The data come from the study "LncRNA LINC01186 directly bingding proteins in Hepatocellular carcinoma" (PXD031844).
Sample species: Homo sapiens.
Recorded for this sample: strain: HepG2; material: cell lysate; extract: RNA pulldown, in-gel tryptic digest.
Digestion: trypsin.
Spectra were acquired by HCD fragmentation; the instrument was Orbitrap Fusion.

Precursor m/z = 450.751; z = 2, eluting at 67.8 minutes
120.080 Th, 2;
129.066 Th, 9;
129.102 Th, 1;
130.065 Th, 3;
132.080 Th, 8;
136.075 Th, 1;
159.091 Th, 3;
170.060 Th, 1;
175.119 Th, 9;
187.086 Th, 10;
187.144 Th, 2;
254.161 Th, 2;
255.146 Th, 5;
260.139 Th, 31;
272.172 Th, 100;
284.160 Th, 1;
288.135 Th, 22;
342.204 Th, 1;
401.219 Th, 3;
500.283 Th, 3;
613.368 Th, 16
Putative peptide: QKDKEPR 90%
Mods: none
Calculated mass: 899.4825 Da
Intensity explained: 52%
Bonds covered: 3 of 6
Protein's organism: Homo sapiens
Precursor neutral mass: 899.487 Da
Order taken from the database: Q1-K4
Annotation:
- 272.172: y2
- 175.119: y1
- 255.146: y2-NH3
- 500.283: b4
- 401.219: y3
- 254.161: y2-H2O